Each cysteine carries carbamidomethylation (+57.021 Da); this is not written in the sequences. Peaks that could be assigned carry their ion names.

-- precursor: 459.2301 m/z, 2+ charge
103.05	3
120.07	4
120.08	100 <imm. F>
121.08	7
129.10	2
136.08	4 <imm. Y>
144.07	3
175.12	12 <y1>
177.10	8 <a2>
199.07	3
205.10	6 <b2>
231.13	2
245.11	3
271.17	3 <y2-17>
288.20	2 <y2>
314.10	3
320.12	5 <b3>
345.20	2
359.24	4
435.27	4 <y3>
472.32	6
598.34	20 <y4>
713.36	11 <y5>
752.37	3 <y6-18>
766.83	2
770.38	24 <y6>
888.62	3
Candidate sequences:
1. FGDYFIR - 0.99
Modified residues: none; Theoretical neutral mass: 916.4443 Da; Precursor mass error: +1.5 ppm; Intensity explained: 81%; Backbone bonds with an ion: 6 of 6; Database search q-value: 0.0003; Residues the ladder does not order: none

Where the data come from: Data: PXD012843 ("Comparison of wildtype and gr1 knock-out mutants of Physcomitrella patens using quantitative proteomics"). The sample under study is from Physcomitrium patens. The sample: material: protonema; treatment: high light; time: 1 h; mixed genotypes: wild type background (plastid roGFP2 sensor line) and gr1 knockout. Proteolysis: trypsin. How were the spectra acquired? On Q Exactive, using HCD.